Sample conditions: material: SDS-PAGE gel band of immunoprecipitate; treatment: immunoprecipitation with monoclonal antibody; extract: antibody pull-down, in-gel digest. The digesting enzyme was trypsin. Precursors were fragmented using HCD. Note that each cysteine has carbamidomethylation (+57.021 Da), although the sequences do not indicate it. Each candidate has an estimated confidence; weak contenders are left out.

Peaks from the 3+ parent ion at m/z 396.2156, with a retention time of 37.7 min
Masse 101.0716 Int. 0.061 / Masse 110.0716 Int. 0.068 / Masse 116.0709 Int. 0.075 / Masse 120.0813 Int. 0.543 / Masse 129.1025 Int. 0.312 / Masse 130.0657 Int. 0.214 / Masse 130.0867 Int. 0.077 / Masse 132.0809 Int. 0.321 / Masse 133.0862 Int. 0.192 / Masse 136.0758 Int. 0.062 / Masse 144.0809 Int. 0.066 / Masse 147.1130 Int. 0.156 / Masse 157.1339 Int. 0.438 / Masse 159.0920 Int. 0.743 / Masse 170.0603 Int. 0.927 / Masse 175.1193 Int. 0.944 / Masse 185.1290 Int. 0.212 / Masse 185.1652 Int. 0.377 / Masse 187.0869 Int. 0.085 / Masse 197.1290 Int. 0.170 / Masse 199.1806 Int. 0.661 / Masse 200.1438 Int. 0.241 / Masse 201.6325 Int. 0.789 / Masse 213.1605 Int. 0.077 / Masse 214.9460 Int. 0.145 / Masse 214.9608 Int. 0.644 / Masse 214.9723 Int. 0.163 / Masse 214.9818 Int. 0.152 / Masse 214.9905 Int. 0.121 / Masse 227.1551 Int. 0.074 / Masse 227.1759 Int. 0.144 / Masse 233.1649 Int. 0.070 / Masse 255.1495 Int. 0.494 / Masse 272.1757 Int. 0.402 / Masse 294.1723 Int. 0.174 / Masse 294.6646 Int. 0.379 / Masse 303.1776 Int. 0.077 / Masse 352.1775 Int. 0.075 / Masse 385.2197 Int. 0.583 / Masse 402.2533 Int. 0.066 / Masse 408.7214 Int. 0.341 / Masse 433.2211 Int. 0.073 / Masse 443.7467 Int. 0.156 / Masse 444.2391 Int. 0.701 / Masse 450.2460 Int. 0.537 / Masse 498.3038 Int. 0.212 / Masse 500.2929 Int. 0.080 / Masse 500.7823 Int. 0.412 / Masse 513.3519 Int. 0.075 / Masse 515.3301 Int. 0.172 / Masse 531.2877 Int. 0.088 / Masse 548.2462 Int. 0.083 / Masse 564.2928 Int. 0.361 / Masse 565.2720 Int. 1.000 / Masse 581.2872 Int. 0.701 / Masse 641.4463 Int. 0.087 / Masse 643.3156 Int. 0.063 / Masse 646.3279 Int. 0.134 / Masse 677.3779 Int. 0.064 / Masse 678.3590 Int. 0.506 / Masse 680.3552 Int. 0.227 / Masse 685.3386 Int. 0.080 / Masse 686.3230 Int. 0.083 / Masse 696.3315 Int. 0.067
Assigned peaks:
- y1, 175.1193
- y3(2+), 201.6325
- imm(W), 159.0920
- y8(2+), 444.2391
- y9(2+), 500.7823
- a2, 272.1757
- y5(2+), 294.6646
- y7(2+), 408.7214
- y6-17, 686.3230
- y6-18, 685.3386
- y6(2+), 352.1775
- y3, 402.2533
Leading candidate: WLAIDAN[Deamidated]ARR [very strong]
Modified residues: deamidation on N7
Molecular formula: C52H83N17O15
Theoretical neutral mass: 1185.6255 Da
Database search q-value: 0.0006
From protein: Importin subunit beta-1 (KPNB1, Q14974)
Protein's organism: Homo sapiens
Precursor neutral mass: 1185.625 Da
Order not fixed by the main ion series: A6-N7, A8-R9